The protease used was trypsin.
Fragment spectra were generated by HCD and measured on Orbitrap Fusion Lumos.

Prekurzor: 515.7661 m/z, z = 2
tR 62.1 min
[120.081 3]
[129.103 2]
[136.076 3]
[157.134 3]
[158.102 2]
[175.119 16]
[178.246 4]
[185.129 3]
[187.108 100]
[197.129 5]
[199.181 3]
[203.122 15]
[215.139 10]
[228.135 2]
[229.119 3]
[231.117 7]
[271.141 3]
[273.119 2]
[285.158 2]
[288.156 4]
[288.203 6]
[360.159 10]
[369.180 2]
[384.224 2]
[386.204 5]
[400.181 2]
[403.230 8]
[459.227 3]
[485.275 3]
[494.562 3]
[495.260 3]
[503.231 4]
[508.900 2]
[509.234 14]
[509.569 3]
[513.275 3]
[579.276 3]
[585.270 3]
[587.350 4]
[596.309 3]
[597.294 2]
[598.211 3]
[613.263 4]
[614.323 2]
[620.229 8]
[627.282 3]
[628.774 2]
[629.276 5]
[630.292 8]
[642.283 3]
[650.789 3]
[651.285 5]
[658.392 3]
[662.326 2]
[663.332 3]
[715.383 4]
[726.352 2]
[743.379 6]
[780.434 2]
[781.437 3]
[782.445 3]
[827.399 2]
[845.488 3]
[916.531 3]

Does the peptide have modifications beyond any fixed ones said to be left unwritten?
No, none to report.

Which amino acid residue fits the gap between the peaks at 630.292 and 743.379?
The gap comes to 113.087. The residue that fits is leucine or isoleucine (L/I), residue mass 113.084.

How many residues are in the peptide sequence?
Residue count: 10.

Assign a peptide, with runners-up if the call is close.
MVEVGNITPA
Probability: 99%
Alternative assignments: none

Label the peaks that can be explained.
ion	m/z
y2	187.108
y3	288.156
b2	231.117
b3	360.159
b4	459.227
b6	630.292
b7	743.379
b6-17	613.263
b7-17	726.352
b8-17	827.399
a2	203.122
a7	715.383
internal IT-18	197.129
internal IT	215.139
internal NI	228.135
internal VE	229.119
internal VGN	271.141
internal GNI	285.158
internal VGNI	384.224
internal GNIT	386.204
internal EVGN	400.181

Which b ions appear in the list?
b2, b3, b4, b6 and b7.

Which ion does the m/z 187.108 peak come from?
Ion: y2. m/z: 187.108. Corresponds to the last 2 residues (PA), charge 1+.

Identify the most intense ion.
Ion: y2. m/z: 187.108. Corresponds to the last 2 residues (PA), charge 1+.